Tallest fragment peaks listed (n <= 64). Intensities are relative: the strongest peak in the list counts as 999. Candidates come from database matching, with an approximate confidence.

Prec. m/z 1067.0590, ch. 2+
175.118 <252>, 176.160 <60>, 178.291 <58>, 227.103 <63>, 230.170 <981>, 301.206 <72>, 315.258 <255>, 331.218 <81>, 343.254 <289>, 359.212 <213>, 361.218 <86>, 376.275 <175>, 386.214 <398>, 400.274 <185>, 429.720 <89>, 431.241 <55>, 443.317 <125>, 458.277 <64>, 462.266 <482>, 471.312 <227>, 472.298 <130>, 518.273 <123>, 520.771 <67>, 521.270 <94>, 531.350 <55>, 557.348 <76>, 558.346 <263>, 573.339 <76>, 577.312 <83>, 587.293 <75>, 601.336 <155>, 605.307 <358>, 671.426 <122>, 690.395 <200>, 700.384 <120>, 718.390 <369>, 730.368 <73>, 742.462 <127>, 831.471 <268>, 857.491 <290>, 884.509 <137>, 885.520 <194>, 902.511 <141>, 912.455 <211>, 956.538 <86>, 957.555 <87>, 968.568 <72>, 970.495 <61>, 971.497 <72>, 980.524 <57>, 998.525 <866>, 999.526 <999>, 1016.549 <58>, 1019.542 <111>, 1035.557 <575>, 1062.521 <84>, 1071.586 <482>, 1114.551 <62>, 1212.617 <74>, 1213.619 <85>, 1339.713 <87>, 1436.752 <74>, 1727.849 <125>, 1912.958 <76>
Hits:
1. (tmt)-IGASLADVDPM(ox)QLDTSVR	99%
PTMs: a TMT 6/10/11-plex tag on the N-terminus and oxidation on M11 | Chemical formula: C87[13C]4H154N23[15N]O32S | Mass error: +2.3 ppm | From protein: ATPase family AAA domain-containing protein 2 (Atad2, Q8CDM1) | Location: 62-79 | Precursor neutral mass: 2132.103 Da | Order not fixed by the main ion series: V8-D9, P10-D14, S16-V17
Ions assigned: {"y1": 175.118, "intact tag": 230.170, "a1": 315.258, "b1": 343.254, "y3": 361.218, "b2": 400.274, "a3": 443.317, "y4": 462.266, "b3": 471.312, "b4": 558.346, "b5": 671.426, "b6": 742.462, "b7": 857.491, "y9-CH4SO": 998.525, "y9-CH4SO+i": 999.526, "y9": 1062.521, "b9": 1071.586, "y11-CH4SO": 1212.617, "y11-CH4SO+i": 1213.619}

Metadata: Organisms in this study: Homo sapiens and Mus musculus. Experimental condition: method: TMT isobaric labelling, high pH reversed-phase fractionation, nanoLC-MS/MS DDA; fraction: fraction 11. The enzyme used for digestion was trypsin. Peptide fragmentation: HCD.